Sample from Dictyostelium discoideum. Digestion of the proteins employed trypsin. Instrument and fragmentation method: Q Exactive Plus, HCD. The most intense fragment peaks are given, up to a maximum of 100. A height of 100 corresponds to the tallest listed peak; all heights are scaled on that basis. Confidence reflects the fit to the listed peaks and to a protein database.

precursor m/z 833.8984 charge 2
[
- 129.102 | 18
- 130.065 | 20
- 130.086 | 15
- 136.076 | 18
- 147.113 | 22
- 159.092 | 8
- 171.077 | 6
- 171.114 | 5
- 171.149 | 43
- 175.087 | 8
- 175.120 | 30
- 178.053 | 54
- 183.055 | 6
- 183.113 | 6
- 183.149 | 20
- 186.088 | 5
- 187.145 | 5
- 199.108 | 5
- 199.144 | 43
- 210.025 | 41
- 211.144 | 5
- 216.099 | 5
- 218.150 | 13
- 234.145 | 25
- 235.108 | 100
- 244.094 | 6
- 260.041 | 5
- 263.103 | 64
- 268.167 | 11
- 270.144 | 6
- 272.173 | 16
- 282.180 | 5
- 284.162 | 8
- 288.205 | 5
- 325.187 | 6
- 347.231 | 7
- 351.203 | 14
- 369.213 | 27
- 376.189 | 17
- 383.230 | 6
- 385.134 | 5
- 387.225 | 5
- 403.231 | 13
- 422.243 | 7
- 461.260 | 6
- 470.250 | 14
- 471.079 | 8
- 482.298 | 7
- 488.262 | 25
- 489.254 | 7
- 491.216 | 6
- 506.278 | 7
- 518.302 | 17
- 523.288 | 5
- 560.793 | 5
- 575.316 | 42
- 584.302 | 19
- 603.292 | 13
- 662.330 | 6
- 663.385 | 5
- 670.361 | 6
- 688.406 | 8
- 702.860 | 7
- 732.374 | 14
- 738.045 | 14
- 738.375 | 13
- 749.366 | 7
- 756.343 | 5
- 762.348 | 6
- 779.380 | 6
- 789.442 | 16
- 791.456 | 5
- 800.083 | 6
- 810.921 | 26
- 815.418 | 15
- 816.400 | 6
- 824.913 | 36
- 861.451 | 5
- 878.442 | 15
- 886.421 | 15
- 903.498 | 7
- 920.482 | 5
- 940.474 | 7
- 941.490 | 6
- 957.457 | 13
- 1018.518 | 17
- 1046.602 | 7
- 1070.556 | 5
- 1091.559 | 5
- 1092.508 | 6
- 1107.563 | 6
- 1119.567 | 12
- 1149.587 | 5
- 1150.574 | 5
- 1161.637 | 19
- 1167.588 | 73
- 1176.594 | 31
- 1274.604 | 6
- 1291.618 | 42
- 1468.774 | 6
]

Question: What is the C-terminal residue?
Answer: K, lysine.

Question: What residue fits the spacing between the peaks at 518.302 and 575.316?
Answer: Observed difference: 57.014. Matching residue: glycine (G). Residue mass: 57.021.

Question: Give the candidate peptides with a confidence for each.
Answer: DFIDGTDNTLGGNLSK
Assignment confidence: 99%

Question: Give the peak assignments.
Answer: 147.113 = y1+ | 234.145 = y2+ | 347.231 = y3+ | 518.302 = y5+ | 575.316 = y6+ | 688.406 = y7+ | 789.442 = y8+ | 903.498 = y9+ | 1018.518 = y10+ | 1119.567 = y11+ | 1176.594 = y12+ | 1291.618 = y13+ | 702.860 = y14++ | 263.103 = b2+ | 376.189 = b3+ | 491.216 = b4+ | 129.102 = y1-H2O+ | 130.086 = y1-NH3+ | 1274.604 = y13-NH3+ | 235.108 = a2+